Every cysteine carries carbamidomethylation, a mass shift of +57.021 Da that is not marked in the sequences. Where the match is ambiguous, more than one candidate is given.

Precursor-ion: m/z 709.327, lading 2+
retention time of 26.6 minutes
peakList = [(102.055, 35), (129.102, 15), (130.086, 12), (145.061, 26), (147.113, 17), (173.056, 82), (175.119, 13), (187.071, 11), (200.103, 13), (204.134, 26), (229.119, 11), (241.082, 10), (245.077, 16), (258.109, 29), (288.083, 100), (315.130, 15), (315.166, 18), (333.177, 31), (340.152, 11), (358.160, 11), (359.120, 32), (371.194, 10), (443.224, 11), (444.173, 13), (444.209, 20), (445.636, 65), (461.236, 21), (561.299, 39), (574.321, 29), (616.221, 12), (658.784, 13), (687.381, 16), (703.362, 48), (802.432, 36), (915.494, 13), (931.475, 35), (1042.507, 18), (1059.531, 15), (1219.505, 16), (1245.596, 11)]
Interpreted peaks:
ion	m/z
y1+	147.113
y2+	204.134
y3+	333.177
y4+	461.236
y5+	574.321
y6+	703.362
y7+	802.432
y8+	931.475
y9+	1059.531
y11+	1245.596
b1+	173.056
b2+	288.083
b3+	359.120
b5+	616.221
y1-H2O+	129.102
y1-NH3+	130.086
y3-H2O+	315.166
y4-H2O+	443.224
y4-NH3+	444.209
y9-NH3+	1042.507
a1+	145.061
DA internal	187.071
AQ internal	200.103
EV internal	229.119
QE internal	258.109
DAQ internal	315.130
EVE-H2O internal	340.152
EVE internal	358.160
ELQ internal	371.194
DAQE internal	444.173
E immonium	102.055
Top candidate: [+43.0058]-EDAQEVELQEGK 0.99
Mods: carbamylation on the N-terminus | Theoretical neutral mass: 1416.6369 Da | From protein: A-kinase anchor protein 12 (AKAP12, Q02952) | Neutral mass: 1416.639 Da | Stretches of unproven order: none

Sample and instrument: The sample analysed here came from Homo sapiens. Sample details: clinical group: histologically normal; time: adult; material: adrenal gland; extract: basic reversed-phase peptide fractionation; method: basic reversed-phase fractionation, LTQ Orbitrap Velos; fraction: 13. Digested with trypsin. Method used for fragmentation: HCD.